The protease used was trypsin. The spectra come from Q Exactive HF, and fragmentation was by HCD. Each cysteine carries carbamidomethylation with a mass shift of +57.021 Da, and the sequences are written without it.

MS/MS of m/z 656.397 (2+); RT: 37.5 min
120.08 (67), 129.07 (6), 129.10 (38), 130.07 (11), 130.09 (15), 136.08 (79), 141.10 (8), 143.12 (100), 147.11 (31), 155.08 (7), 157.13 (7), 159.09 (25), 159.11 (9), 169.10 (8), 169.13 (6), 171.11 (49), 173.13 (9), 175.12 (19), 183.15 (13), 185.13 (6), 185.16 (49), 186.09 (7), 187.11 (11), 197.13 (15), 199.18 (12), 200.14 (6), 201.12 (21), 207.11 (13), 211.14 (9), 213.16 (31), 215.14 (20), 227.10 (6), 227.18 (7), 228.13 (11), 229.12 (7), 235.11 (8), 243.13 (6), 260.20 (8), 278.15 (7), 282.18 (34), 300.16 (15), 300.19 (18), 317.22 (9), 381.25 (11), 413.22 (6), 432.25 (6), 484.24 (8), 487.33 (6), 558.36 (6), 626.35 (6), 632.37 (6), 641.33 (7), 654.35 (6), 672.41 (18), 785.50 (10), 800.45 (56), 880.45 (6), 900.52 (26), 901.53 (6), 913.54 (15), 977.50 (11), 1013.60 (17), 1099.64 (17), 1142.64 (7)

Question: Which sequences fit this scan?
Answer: VLSVLPASLDGIK
Estimated confidence: almost certain
Alternative assignments: none

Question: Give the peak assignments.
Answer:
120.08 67 ?
129.07 6 ?
129.10 38 y1-18
130.07 11 ?
130.09 15 y1-17
136.08 79 ?
141.10 8 ?
143.12 100 ?
147.11 31 y1
155.08 7 ?
157.13 7 ?
159.09 25 ?
159.11 9 ?
169.10 8 ?
169.13 6 ?
171.11 49 ?
173.13 9 ?
175.12 19 ?
183.15 13 ?
185.13 6 ?
185.16 49 a2
186.09 7 ?
187.11 11 ?
197.13 15 ?
199.18 12 ?
200.14 6 ?
201.12 21 ?
207.11 13 ?
211.14 9 ?
213.16 31 b2
215.14 20 ?
227.10 6 ?
227.18 7 ?
228.13 11 ?
229.12 7 ?
235.11 8 ?
243.13 6 ?
260.20 8 y2
278.15 7 ?
282.18 34 b3-18
300.16 15 ?
300.19 18 b3
317.22 9 y3
381.25 11 b4-18
413.22 6 ?
432.25 6 y4
484.24 8 internal PASLD
487.33 6 ?
558.36 6 ?
626.35 6 ?
632.37 6 y6
641.33 7 ?
654.35 6 ?
672.41 18 ?
785.50 10 ?
800.45 56 y8
880.45 6 ?
900.52 26 ?
901.53 6 ?
913.54 15 y9
977.50 11 ?
1013.60 17 ?
1099.64 17 y11
1142.64 7 ?

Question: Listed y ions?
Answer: y1, y2, y3, y4, y6, y8, y9 and y11.

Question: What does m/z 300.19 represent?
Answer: That's b3 at m/z 300.19, in other words the first 3 residues (VLS), charge 1+.